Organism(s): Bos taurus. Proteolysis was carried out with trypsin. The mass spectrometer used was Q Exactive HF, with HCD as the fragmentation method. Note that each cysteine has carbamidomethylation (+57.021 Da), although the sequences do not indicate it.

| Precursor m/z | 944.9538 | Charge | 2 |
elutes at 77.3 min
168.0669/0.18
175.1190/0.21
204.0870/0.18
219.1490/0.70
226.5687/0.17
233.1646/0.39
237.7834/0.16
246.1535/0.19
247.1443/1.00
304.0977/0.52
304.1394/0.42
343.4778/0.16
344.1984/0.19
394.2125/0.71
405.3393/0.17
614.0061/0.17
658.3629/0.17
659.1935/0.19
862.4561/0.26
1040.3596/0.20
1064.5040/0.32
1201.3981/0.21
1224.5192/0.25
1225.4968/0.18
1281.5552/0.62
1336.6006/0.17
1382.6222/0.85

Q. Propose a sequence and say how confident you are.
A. FVFITGCDSGFGNQLAR
Confidence in the match: 99%

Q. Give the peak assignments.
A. b2 = 247.1443; y13 = 1382.6222; b3 = 394.2125; a2 = 219.1490; y12 = 1281.5552; y10 = 1064.5040; y8 = 862.4561; y11 = 1224.5192; y1 = 175.1190; y2 = 246.1535; y6 = 658.3629

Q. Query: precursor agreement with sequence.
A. A theoretical m/z of 944.9542 puts the error at -0.4 ppm.

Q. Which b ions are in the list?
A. b2 and b3.

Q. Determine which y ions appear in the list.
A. y1, y2, y6, y8, y10, y11, y12 and y13.